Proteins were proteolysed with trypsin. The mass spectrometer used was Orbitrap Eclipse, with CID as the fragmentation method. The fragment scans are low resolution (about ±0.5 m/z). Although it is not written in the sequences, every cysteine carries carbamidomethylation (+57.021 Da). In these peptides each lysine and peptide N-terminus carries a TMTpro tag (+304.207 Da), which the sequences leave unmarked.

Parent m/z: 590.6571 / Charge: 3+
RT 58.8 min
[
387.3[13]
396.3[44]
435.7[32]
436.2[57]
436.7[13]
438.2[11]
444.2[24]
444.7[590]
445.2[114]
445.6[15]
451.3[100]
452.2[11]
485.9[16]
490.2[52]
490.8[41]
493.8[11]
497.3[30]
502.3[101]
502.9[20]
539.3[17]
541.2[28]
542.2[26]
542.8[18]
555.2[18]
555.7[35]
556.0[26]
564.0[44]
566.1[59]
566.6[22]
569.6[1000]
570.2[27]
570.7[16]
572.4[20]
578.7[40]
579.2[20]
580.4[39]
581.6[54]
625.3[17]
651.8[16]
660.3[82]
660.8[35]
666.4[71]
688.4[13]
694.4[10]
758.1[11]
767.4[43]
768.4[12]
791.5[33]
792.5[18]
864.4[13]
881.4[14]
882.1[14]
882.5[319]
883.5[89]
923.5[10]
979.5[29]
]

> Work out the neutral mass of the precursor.
Computed: 1768.949 Da. Method: (m/z − 1.00728) × 3.

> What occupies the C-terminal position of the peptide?
K = lysine.

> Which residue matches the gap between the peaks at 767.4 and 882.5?
The residue matching the gap of 115.1 is aspartate (D), residue mass 115.0.

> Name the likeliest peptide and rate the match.
YLGEDPPNEK - confident, 99%

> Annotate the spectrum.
{"y1": 451.3, "y2": 580.4, "y4": 791.5, "y4 2+": 396.3, "y5 2+": 444.7, "y6 2+": 502.3, "b4": 767.4, "b5": 882.5, "b6": 979.5, "b9 2+": 660.3, "y1 M+1": 452.2, "b4 M+1": 768.4, "y4 M+1": 792.5, "b5 M+1": 883.5}